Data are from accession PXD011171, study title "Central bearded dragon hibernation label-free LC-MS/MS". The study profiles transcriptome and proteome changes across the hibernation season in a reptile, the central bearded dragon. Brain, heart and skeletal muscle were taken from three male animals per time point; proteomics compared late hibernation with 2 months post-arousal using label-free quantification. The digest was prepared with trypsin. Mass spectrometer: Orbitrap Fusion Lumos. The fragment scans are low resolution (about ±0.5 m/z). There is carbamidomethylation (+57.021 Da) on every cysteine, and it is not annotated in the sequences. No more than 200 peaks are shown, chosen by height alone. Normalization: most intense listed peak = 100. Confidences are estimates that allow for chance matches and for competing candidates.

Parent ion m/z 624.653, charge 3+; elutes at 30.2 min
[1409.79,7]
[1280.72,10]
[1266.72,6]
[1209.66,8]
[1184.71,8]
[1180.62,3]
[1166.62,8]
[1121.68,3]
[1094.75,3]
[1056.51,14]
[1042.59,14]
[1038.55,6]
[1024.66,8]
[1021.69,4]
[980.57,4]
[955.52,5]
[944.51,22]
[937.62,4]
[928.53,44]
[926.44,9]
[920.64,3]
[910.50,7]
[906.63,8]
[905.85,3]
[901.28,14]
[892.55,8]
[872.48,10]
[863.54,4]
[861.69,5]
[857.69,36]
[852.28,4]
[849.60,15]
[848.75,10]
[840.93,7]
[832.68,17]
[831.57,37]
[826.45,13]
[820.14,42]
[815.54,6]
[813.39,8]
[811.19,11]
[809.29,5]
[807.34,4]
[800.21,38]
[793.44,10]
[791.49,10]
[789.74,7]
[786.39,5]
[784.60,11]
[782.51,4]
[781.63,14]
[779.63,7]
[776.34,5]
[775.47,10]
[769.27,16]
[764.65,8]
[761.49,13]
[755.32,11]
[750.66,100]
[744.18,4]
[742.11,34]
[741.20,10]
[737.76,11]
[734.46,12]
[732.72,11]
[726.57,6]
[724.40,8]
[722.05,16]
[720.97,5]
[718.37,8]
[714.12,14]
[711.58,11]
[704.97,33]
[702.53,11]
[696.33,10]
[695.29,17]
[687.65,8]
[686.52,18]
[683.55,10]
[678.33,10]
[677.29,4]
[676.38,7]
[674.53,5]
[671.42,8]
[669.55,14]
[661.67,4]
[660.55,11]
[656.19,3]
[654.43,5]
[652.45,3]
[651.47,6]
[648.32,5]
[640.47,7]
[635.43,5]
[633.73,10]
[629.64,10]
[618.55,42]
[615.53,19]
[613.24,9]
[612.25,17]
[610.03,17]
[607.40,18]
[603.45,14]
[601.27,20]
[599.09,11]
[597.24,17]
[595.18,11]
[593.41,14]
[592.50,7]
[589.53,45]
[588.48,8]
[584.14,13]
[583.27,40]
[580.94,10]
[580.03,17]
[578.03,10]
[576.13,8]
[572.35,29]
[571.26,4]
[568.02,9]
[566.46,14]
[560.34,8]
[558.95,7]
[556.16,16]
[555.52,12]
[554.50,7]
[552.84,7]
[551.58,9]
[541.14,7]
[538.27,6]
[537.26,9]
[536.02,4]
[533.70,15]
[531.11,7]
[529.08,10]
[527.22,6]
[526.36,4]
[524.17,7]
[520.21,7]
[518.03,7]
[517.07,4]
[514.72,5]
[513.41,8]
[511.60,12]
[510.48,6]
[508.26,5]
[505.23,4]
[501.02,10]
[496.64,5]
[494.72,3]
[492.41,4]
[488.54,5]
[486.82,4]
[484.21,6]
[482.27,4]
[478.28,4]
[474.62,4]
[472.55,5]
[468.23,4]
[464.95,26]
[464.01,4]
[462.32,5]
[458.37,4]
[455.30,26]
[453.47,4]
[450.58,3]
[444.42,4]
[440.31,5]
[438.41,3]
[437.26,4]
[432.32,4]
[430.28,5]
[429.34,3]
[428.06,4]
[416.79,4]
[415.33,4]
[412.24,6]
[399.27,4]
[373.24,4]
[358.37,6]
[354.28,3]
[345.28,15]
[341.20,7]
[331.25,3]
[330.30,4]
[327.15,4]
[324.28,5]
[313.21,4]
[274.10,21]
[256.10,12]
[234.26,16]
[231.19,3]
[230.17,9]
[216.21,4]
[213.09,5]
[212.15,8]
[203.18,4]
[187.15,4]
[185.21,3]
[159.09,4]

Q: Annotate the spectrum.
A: y15++ at 750.66, b13-H2O++ at 589.53, y9 at 928.53, b17++ at 820.14, y16++ at 800.21, y8 at 831.57, y17++ at 857.69, y5-H2O or y17+++ at 572.35, y9++ at 464.95, b10 at 944.51, b3 at 274.10, y18+++ at 601.27, y13++ at 686.52, y8 M+1 at 832.68, b7-H2O at 597.24, y14++ at 722.05, y2 at 234.26, y10 at 1042.59, y18++ at 901.28, b3-H2O at 256.10, y7 at 734.46, b8 at 702.53, y12++ at 629.64, b5 at 430.28, y4 at 462.32, b4 at 373.24, b2 at 159.09

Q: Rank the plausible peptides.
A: ASDVGANSKNPPGSKLDSK
Assignment confidence: very strong, 99%

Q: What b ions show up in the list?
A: b2, b3, b4, b5, b8, b10 and b17.

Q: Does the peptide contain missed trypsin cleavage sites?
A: It contains 2, located after K9 and K15.

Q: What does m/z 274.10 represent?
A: It is b3 at m/z 274.10: the first 3 residues (ASD), charge 1+.